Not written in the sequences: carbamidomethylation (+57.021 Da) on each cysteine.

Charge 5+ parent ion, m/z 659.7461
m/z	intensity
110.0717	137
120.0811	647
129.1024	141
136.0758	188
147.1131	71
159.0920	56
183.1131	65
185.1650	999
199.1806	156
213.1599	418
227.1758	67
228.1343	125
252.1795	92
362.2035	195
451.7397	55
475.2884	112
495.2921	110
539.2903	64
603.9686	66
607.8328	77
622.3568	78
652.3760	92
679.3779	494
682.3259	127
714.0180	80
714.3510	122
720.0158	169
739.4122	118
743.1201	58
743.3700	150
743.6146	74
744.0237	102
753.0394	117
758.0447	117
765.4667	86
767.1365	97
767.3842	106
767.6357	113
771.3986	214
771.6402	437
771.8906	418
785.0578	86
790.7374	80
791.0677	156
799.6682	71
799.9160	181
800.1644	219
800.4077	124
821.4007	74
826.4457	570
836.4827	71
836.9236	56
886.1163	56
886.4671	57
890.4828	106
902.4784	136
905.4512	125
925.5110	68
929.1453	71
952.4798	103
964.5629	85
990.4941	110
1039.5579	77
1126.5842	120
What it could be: {"VLLNAEDKVFNEIRNEHFSNVFGFLSQK": 0.90}
Chemical formula: C150H228N40O44
Theoretical neutral mass: 3293.6833 Da
Precursor error: +3.3 ppm
From protein: Vacuolar protein sorting-associated protein 33B (VPS33B, Q9H267)
Residues: 277-304
Taxon: Homo sapiens
Precursor neutral mass: 3293.694 Da
Matched peaks: 147.1131 (y1), 362.2035 (y3), 475.2884 (y4), 622.3568 (y5), 679.3779 (y6), 826.4457 (y7), 925.5110 (y8), 1039.5579 (y9), 1126.5842 (y10), 905.4512 (y15^2), 603.9686 (y15^3), 952.4798 (y24^3), 990.4941 (y25^3), 213.1599 (b2), 790.7374 (b20^3), 129.1024 (y1-H2O), 185.1650 (a2), 199.1806 (int LL-CO), 227.1758 (int LL), 228.1343 (int LN), 110.0717 (imm H), 120.0811 (imm F), 791.0677 (b20^3+i)

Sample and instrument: Sample species: Homo sapiens. The sample: extract: whole proteome; method: triplex SILAC (light/medium/heavy), basic reversed-phase fractionation, Q Exactive; silac mix: light DMSO, medium lenalidomide 1 uM, heavy lenalidomide 10 uM; fraction: 09. Digestion protease: trypsin. These are HCD spectra.